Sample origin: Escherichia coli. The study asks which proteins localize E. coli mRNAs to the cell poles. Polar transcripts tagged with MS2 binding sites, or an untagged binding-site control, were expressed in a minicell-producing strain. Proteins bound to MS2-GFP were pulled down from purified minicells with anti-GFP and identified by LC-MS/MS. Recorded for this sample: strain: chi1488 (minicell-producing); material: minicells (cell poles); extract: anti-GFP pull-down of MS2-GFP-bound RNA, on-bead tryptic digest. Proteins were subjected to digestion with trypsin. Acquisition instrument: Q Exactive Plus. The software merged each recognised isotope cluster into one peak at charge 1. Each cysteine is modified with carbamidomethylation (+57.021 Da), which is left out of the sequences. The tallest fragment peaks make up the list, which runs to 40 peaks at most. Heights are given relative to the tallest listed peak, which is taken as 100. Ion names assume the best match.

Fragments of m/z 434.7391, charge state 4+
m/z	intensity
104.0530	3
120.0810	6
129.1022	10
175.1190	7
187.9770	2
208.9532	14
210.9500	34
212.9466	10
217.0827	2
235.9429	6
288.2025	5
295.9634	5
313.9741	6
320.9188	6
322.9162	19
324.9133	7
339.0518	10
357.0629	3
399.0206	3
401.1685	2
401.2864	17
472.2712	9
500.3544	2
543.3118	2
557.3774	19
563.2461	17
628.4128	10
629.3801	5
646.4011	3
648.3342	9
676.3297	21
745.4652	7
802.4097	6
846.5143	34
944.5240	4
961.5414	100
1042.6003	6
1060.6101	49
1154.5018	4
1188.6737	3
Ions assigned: 961.5414 [y8] | 1060.6101 [y9] | 846.5143 [y7] | 676.3297 [b6] | 563.2461 [b5] | 472.2712 [y8-H2O 2+] | 648.3342 [a6] | 175.1190 [y1] | 745.4652 [y6] | 120.0810 [imm F] | 1042.6003 [y9-H2O] | 944.5240 [y8-NH3] | 646.4011 [y5] | 217.0827 [internal DT] | 401.1685 [internal GDDI]
Sequence: FKGDDIVDTVTLTRR
Probability: 99%
Mods: none; Calculated monoisotopic mass: 1734.9264 Da; Precursor mass error: +0.5 ppm; Bonds covered: 7 of 14; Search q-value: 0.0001; Protein's organism: Escherichia coli; Order not shown by the fragments: F1-D5, T11-R14